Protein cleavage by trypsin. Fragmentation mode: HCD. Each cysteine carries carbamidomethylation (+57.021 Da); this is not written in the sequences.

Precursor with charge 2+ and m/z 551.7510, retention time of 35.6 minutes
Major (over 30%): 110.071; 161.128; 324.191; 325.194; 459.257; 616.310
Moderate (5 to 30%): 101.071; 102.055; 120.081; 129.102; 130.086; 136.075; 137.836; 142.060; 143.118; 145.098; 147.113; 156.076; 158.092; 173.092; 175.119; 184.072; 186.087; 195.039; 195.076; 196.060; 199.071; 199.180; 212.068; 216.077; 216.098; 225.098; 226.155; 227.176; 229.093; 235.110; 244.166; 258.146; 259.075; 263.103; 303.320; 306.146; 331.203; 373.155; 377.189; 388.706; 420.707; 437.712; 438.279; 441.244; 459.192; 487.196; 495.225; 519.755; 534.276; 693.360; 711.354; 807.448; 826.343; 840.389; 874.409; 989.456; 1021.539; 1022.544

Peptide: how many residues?
Residue count: 9.

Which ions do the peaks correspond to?
y1 147.113, y2 244.166, y5 616.310, y6²⁺ 377.189, y7²⁺ 420.707, b2 263.103, b4 487.196, y1-H2O 129.102, y1-NH3 130.086, y2-H2O 226.155, y7-CH4SO²⁺ 388.706, a2 235.110, prec-CH4SO²⁺ 519.755, int. PQM[Oxidation] 373.155, Q immonium 101.071, H immonium 110.071, F immonium 120.081

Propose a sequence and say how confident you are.
DFSHPQM[Oxidation]PK (prob. 99%)

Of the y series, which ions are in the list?
y1, y2, y5, y6 and y7.